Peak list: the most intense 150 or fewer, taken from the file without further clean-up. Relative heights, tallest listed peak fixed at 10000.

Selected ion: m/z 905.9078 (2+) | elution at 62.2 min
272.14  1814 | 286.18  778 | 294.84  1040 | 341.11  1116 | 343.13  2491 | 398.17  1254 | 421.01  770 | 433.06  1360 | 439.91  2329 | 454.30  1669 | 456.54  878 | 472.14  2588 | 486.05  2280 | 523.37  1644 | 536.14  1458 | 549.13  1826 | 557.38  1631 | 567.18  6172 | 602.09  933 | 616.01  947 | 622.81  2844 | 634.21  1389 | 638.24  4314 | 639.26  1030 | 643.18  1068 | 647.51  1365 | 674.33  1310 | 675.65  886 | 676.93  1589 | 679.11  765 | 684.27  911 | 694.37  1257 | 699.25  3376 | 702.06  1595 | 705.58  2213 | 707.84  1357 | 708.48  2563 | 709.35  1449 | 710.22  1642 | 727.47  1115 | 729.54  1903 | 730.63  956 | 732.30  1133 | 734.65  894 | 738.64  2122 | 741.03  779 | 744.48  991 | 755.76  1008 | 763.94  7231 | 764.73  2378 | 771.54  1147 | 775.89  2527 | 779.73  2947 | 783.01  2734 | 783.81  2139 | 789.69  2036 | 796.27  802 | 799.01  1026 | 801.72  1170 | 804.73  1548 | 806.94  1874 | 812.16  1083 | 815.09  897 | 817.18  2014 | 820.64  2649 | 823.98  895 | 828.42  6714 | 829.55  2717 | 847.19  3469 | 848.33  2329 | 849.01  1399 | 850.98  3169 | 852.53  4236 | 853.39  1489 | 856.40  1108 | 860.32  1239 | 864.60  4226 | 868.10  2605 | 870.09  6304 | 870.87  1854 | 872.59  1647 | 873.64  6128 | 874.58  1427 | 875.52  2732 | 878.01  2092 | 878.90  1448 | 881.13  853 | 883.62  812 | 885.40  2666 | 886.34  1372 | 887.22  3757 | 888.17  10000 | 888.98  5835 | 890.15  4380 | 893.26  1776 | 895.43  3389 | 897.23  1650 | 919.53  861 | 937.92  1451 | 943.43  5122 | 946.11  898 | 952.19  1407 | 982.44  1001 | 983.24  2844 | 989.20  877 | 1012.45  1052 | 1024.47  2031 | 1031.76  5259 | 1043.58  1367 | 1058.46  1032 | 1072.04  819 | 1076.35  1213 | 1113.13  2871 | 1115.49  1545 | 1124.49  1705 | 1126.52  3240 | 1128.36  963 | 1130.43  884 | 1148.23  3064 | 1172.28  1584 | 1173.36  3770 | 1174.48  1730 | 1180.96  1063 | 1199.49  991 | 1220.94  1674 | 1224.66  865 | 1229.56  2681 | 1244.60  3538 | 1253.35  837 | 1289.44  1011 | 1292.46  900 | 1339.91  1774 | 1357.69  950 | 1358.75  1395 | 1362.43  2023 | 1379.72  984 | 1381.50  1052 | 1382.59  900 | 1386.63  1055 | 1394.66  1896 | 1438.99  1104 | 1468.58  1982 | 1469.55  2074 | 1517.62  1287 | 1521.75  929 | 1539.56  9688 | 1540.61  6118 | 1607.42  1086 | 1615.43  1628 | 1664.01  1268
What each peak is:
272.14 y2
343.13 y3
828.42 y8
943.43 y9
1058.46 y10
1173.36 y11
1244.60 y12
1357.69 y13
679.11 y13^2+
341.11 b4
454.30 b5
567.18 b6
638.24 b7
983.24 b10
1468.58 b15
1539.56 b16
549.13 b6-H2O
639.26 b7 iso1
829.55 y8 iso1
1174.48 y11 iso1
1469.55 b15 iso1
1540.61 b16 iso1
Suggested sequence: [-17.0265]-QAASLLADDDPSDDAAPR - 90%
PTMs: cyclisation to pyroglutamate on the N-terminus
Intensity explained: 22%
Bond coverage: 9 of 17
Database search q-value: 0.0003
Neutral mass: 1809.801 Da
Stretches of unproven order: Q1-S4, P11-A15, P17-R18

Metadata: Only two runs are present: one labelled as a control and one labelled 'PDSSalt', probably a salt treatment or a different sample type. Cleaved with trypsin. Fragmentation technique: CID. Fragment m/z values are accurate only to about 0.5.